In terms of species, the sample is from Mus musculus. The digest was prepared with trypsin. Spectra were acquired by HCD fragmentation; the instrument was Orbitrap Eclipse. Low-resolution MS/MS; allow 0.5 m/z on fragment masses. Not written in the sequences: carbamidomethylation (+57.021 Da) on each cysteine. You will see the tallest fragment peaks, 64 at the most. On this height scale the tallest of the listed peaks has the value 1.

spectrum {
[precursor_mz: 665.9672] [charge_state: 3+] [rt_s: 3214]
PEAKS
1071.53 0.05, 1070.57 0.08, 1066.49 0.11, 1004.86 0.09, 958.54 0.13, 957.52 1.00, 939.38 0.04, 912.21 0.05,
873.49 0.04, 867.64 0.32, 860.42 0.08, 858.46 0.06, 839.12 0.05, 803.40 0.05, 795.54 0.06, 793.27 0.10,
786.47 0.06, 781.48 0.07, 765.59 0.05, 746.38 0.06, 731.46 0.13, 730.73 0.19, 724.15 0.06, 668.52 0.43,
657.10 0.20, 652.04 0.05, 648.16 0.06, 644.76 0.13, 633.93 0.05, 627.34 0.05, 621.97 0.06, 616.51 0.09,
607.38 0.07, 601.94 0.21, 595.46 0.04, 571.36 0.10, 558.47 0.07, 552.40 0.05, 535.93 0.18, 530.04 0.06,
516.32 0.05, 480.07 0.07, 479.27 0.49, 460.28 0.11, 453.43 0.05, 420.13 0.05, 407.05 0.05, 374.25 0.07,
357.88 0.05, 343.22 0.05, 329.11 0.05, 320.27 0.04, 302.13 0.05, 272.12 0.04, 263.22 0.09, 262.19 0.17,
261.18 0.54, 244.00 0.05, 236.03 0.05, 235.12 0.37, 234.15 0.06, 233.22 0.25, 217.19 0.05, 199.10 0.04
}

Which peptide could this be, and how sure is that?
DFGSEPQMADHLPPPDSR (prob. 0.99)

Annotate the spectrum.
668.52 y6 | 235.12 a2 | 867.64 y16++ | 730.73 y13++ | 262.19 y2 | 571.36 y5 | 781.48 y7 | 795.54 y14++ | 839.12 y15++ | 302.13 b3-H2O | 320.27 b3

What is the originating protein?
YLP motif-containing protein 1 (Ylpm1, Q9R0I7), residues 720 to 737.

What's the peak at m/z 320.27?
The signal at m/z 320.27 is annotated b3: the first 3 residues (DFG), charge 1+.

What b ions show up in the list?
b3.